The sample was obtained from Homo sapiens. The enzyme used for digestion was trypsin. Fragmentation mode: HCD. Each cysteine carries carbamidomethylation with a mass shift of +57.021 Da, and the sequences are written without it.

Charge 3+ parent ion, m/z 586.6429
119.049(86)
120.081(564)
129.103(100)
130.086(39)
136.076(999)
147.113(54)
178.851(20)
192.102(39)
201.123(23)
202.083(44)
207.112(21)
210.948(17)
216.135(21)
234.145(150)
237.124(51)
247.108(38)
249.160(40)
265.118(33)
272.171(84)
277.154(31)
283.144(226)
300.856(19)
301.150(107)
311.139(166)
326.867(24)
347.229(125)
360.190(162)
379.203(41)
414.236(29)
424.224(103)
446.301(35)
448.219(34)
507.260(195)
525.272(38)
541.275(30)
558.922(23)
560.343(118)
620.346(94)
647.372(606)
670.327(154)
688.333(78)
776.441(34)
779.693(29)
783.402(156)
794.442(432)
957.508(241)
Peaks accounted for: F immonium at 120.081, y1-H2O at 129.103, y1-NH3 at 130.086, Y immonium at 136.076, y1 at 147.113, IS internal at 201.123, SN internal at 202.083, y2-H2O at 216.135, y2 at 234.145, a2 at 237.124, b2-H2O at 247.108, IY-CO internal at 249.160, b2 at 265.118, IY internal at 277.154, YF-CO internal at 283.144, SNV internal at 301.150, YF internal at 311.139, y3 at 347.229, b3-H2O at 360.190, SNVI internal at 414.236, IYF internal at 424.224, y4 at 446.301, FSNV internal at 448.219, TIYF internal at 525.272, y5 at 560.343, y6 at 647.372, b5-H2O at 670.327, b5 at 688.333, y7-H2O at 776.441, b6-H2O at 783.402, y7 at 794.442, y8 at 957.508
Call: YTIYFIYFSNVISK, very high, 99%
Modified residues: none
Elemental formula: C88H124N16O22
Monoisotopic mass: 1756.9076 Da
Backbone bonds with an ion: 10 of 13
From protein: Vacuolar protein sorting-associated protein 45 (VPS45, Q9NRW7)
Species: Homo sapiens